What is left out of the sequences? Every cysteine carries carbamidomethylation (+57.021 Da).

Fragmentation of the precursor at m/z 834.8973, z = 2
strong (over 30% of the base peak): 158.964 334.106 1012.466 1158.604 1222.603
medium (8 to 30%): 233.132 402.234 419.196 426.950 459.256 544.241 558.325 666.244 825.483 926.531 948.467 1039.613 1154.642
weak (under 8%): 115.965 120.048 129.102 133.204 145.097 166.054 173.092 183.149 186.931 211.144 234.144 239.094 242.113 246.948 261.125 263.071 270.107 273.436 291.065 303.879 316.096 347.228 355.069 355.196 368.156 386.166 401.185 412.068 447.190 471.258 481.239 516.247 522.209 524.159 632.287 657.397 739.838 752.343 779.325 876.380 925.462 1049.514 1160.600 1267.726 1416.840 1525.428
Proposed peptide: ADM[Oxidation]LPLPYM[Oxidation]EELSK [near certain]
Precursor mass error: +0.8 ppm | Bonds covered: 7 of 13 | Organism: Nitrososphaera viennensis | Precursor neutral mass: 1667.780 Da | Order not fixed by the main ion series: A1-M3, P7-Y8, M9-E11, S13-K14
Annotated peaks: 129.102 is y1-H2O | 234.144 is y2 | 270.107 is b3-CH4SO | 316.096 is b3-H2O | 334.106 is b3 | 347.228 is y3 | 419.196 is a4 | 447.190 is b4 | 471.258 is internal PLPY | 516.247 is a5 | 544.241 is b5 | 666.244 is internal PYM[Oxidation]EE | 752.343 is y6 | 779.325 is internal PYM[Oxidation]EEL | 948.467 is y8-CH4SO | 1012.466 is y8 | 1158.604 is y10-CH4SO | 1222.603 is y10

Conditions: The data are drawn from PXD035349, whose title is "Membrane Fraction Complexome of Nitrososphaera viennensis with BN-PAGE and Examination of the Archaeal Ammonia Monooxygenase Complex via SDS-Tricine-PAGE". Species sampled: Nitrososphaera viennensis EN76. Recorded for this sample: strain: EN76; material: membrane fraction; medium: freshwater medium with ammonium chloride and pyruvate; setting: continuous bioreactor culture; extract: n-dodecyl-beta-D-maltoside solubilised membrane proteins, gel bands. The proteins underwent trypsin digestion. The mass spectrometer was Q Exactive HF. Charge deconvolution was applied to those fragments whose charge was readable.